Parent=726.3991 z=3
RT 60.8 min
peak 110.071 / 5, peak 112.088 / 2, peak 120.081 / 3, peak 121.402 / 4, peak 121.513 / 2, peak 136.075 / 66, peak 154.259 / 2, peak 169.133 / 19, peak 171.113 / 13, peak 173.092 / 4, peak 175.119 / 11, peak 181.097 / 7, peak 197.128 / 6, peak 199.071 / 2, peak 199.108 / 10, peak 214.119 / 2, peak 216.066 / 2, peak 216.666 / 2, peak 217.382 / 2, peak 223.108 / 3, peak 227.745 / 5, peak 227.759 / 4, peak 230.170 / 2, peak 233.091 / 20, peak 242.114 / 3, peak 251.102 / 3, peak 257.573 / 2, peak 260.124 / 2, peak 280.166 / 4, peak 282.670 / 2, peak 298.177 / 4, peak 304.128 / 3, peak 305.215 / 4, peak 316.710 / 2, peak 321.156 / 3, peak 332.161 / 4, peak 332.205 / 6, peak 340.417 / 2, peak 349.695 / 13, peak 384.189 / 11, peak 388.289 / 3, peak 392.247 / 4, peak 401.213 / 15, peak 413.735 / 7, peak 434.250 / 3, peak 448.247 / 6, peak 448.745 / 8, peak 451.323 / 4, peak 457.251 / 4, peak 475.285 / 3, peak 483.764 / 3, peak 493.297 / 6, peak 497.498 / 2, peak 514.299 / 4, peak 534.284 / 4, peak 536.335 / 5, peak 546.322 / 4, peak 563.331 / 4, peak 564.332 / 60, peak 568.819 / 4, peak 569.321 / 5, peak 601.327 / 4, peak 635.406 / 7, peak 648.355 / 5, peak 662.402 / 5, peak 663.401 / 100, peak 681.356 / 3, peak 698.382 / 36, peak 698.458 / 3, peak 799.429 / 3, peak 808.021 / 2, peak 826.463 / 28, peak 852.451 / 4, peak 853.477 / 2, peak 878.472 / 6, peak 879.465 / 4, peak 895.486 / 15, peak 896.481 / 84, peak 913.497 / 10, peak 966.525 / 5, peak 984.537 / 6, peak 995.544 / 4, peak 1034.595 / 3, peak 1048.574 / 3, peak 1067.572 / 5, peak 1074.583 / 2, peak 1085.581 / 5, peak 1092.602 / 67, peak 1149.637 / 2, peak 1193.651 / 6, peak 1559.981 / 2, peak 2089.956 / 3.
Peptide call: [+304.2071]-STAVYSATPVPTPSLPER
Chance of being right: 99%
Molecular formula: C91[13C]7H158N22[15N]2O31
Monoisotopic mass: 2176.1700 Da
Error: +2.5 ppm
Matched intensity: 83%
Bond coverage: 16 of 17
Source protein: Small ribosomal subunit protein mS35 (MRPS35, P82673)
Position in protein: 23-40
Measured neutral mass: 2176.175 Da
Order not shown by the fragments: P16-E17
Ion assignments:
112.088,immonium R-NH3
136.075,immonium Y
169.133,internal-PV-CO
171.113,internal-AV
173.092,internal-TA
175.119,y(1)
181.097,internal-TP-H2O
197.128,internal-PV
199.108,internal-TP
223.108,internal-YS-CO
233.091,internal-YS-H2O
242.114,internal-SAT-H2O
251.102,internal-YS
260.124,internal-SAT
280.166,internal-TPV-H2O
298.177,internal-TPV
305.215,tag ion
349.695,y(6)++
384.189,y(3)-NH3
392.247,b(1)
401.213,y(3)
448.745,y(8)++
475.285,b(2)-H2O
493.297,b(2)
514.299,y(4)
536.335,a(3)
546.322,b(3)-H2O
564.332,b(3)
601.327,y(5)
635.406,a(4)
663.401,b(4)
681.356,y(6)-NH3
698.382,y(6)
799.429,y(7)
826.463,b(5)
878.472,y(8)-H2O
879.465,y(8)-NH3
895.486,b(6)-H2O
896.481,y(8)
913.497,b(6)
966.525,b(7)-H2O
984.537,b(7)
995.544,y(9)
1067.572,b(8)-H2O
1074.583,y(10)-H2O
1085.581,b(8)
1092.602,y(10)
1193.651,y(11)

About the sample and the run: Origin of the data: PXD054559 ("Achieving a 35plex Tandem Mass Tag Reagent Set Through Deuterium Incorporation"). Derived from Homo sapiens. Protein digestion was performed with trypsin. Fragmentation used: HCD.